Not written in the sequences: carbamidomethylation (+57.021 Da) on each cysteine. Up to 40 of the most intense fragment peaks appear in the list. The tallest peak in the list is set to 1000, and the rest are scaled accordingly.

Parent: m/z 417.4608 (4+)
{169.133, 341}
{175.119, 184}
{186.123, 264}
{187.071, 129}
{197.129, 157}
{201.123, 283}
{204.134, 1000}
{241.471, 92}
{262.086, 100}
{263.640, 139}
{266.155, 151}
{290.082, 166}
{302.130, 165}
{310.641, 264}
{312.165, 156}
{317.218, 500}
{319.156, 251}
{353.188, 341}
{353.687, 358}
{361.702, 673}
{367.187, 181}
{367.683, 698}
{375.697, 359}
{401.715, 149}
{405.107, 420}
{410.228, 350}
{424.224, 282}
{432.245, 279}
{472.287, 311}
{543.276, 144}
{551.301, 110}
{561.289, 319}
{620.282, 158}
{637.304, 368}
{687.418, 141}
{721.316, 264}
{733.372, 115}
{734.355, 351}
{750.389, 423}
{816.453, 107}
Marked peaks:
- 204.134: y2 +GK
- 317.218: y3 +I
- 432.245: y4 +D
- 561.289: y5 +E
- 721.316: y6 +C
- 637.304: b5
- 319.156: b5^2+
- 750.389: b6 +I
- 375.697: b6^2+
- 424.224: b7^2+ +P
- 186.123: y2-H2O
- 543.276: y5-H2O
- 620.282: b5-NH3
- 310.641: b5-NH3^2+
- 367.187: b6-NH3^2+
- 169.133: internal PV-CO
- 197.129: internal PV
- 262.086: internal CE-CO
- 290.082: internal CE
- 405.107: internal CED
Rank 1: KHENQIPVCEDIGK
How sure: 0.99
Monoisotopic mass: 1665.8145 Da | Bond coverage: 8 of 13 | Protein: Phospho-2-dehydro-3-deoxyheptonate aldolase (aroG, Q1LPQ1) | Protein positions: 274-287 | Measured neutral mass: 1665.814 Da | Residues the ladder does not order: K1-Q5, G13-K14

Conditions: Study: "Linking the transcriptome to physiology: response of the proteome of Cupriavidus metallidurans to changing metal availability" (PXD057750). This sample is of Cupriavidus metallidurans CH34 origin. Experimental condition: medium: Tris-buffered mineral salt medium with sodium gluconate. Proteolysis: trypsin. Fragment spectra were generated by HCD and measured on Orbitrap Exploris 480.